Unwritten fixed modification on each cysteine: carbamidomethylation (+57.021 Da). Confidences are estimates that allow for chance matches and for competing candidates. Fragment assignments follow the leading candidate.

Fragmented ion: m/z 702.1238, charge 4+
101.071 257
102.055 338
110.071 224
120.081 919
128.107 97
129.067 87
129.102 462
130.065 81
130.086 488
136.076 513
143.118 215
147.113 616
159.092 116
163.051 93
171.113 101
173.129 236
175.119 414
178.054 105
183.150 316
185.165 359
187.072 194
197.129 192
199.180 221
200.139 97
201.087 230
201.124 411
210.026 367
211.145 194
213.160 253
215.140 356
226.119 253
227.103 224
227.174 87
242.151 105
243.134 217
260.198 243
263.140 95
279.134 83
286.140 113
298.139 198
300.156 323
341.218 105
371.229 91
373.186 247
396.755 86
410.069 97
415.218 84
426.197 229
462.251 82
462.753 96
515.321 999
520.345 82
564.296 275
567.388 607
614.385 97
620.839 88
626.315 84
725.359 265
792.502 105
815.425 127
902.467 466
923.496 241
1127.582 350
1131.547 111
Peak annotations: 147.113 (y1 +K) | 260.198 (y2 +L) | 515.321 (y5 +PTG) | 614.385 (y6 +V) | 923.496 (y9 +N[+0.9840]GH) | 462.251 (y9 2+) | 1127.582 (y11 +GF) | 564.296 (y11 2+) | 620.839 (y12 2+ +I) | 201.124 (b2 +IS) | 626.315 (b6) | 129.102 (y1-H2O) | 130.086 (y1-NH3) | 173.129 (a2) | 286.140 (int. DAV) | 298.139 (int. PEA) | 300.156 (int. VAE) | 341.218 (int. AVIG) | 426.197 (int. PEAQ) | 101.071 (imm(Q)) | 102.055 (imm(E)) | 110.071 (imm(H)) | 120.081 (imm(F)) | 462.753 (y9 2+ M+1)
Best match: ISPEAQVAELELDAVIGFN[+0.9840]GHVPTGLK - 90%
Theoretical neutral mass: 2804.4596 Da
Matched intensity: 48%
Residues whose order the peaks leave open: I1-S2, P3-Q6, V7-V15, G17-F18, N19-H21, P23-G25

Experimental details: Origin (species): Homo sapiens. Recorded for this sample: material: ejaculated spermatozoa. Cleavage enzyme: trypsin. How were the ions fragmented? By HCD.